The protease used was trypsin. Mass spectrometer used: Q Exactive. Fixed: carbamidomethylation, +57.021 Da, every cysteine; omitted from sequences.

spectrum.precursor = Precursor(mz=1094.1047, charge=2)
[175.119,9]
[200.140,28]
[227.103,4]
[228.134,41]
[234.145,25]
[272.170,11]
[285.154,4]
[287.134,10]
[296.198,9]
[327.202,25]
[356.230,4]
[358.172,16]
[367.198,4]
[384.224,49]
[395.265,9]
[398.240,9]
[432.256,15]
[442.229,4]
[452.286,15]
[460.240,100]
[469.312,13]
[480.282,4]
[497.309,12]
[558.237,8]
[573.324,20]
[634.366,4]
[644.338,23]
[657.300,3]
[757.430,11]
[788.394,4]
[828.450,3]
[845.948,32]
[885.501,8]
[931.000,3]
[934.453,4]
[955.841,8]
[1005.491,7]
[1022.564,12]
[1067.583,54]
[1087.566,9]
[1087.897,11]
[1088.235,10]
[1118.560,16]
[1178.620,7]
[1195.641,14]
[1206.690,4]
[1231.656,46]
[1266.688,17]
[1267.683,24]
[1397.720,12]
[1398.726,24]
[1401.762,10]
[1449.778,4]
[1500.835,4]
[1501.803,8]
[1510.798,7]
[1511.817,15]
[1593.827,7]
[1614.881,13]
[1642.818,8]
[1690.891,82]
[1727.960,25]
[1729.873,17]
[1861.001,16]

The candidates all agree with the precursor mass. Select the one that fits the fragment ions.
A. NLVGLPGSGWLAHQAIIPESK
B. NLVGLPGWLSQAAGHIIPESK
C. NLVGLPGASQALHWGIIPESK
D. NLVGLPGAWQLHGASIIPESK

NLVGLPGSGWLAHQAIIPESK, choice A. The counts of b and y ions that match are 19 for A, 16 for B, 15 for C and 15 for D.

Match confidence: 0.99
Marked peaks: 200.140 is a2; 227.103 is int PE; 228.134 is b2; 234.145 is y2; 327.202 is b3; 356.230 is a4; 367.198 is b4-NH3; 384.224 is b4; 395.265 is int AIIP; 442.229 is y4-H2O; 460.240 is y4; 469.312 is a5; 480.282 is b5-NH3; 497.309 is b5; 573.324 is y5; 845.948 is y16 2+; 885.501 is y8; 931.000 is y18 2+; 1022.564 is y9; 1206.690 is y11; 1449.778 is y13; 1501.803 is b15; 1593.827 is y15; 1614.881 is b16; 1690.891 is y16; 1727.960 is b17; 1861.001 is y18